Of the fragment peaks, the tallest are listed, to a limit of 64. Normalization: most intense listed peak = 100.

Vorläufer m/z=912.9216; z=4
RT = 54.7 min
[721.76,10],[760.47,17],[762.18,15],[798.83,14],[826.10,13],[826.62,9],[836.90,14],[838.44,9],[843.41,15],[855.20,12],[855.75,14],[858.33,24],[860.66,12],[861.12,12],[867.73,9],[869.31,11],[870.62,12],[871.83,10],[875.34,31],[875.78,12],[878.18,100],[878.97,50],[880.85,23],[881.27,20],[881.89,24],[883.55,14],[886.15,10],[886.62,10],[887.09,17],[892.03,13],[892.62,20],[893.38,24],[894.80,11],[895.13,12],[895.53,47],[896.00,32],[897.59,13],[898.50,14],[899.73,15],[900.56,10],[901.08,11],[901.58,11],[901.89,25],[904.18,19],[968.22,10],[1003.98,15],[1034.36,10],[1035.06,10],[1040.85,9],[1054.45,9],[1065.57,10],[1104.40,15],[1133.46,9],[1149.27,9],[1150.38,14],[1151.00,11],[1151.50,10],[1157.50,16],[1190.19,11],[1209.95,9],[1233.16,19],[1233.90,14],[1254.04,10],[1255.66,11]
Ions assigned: 760.47 y7; 968.22 y19++; 898.50 b10; 901.58 b19++
Likeliest peptide: AAQLGAGTLDEEPSTSDASSPIVESTTDGTANEGDVR
Confidence in the match: low, 60%
Neutral mass: 3647.657 Da

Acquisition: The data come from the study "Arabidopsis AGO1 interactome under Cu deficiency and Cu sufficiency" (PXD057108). Sample origin: Arabidopsis thaliana. Conditions of this sample: strain: Col-0; material: seedlings; time: 12 days growth; extract: Strep-Tactin affinity purification of TST-AGO1 complexes. Enzyme used for proteolysis: trypsin. Fragmentation: CID; instrument: Orbitrap Fusion. Low-resolution MS/MS; allow 0.5 m/z on fragment masses.